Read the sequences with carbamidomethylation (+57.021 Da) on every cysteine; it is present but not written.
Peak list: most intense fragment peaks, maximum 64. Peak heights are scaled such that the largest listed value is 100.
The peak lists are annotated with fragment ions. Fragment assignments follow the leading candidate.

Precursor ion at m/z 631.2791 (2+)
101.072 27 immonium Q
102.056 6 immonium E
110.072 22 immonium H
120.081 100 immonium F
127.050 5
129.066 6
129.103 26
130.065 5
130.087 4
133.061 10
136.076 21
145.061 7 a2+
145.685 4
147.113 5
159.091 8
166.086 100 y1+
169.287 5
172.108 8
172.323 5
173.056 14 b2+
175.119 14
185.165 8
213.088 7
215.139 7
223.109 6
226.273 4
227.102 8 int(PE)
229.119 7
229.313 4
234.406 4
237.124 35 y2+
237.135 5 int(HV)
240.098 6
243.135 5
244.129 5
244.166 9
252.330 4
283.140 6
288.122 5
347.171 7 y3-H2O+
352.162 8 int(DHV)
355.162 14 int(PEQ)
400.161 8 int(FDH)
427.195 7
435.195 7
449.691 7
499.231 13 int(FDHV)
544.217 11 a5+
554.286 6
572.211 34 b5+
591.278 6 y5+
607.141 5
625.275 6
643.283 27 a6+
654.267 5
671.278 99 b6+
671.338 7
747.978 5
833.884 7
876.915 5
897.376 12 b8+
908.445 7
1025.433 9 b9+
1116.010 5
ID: GDFDHVPEQAF
Posterior probability: 0.99
Also possible: nothing close
Mods: none | Formula: C57H76N14O19 | Precursor error: +2.0 ppm | Explained intensity: 66% | Backbone bonds with an ion: 6 of 10 | Protein: ATP synthase subunit beta (atpD, P9WPU5) | Organism: Mycobacterium tuberculosis | Precursor neutral mass: 1260.544 Da | Order not fixed by the main ion series: G1-D2, F3-H5, P7-E8

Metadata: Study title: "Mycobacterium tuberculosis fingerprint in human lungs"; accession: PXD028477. Organisms in this study: Homo sapiens and Mycobacterium tuberculosis H37Rv. Proof-of-concept study testing whether pulmonary tuberculosis can be diagnosed from exhaled breath condensate (EBC) by detecting Mycobacterium tuberculosis lipids, lipoarabinomannan and proteins. Label-free proteomics compared individual EBCs from smear-positive adult TB patients and culture- or smear-positive children with healthy adults, healthy children and adults with bacterial pneumonia, and followed some children during anti-TB treatment. Recorded for this sample: material: exhaled breath condensate; extract: total protein, trypsin digest. The digesting enzyme was trypsin. Mass spectrometer: Q Exactive HF-X.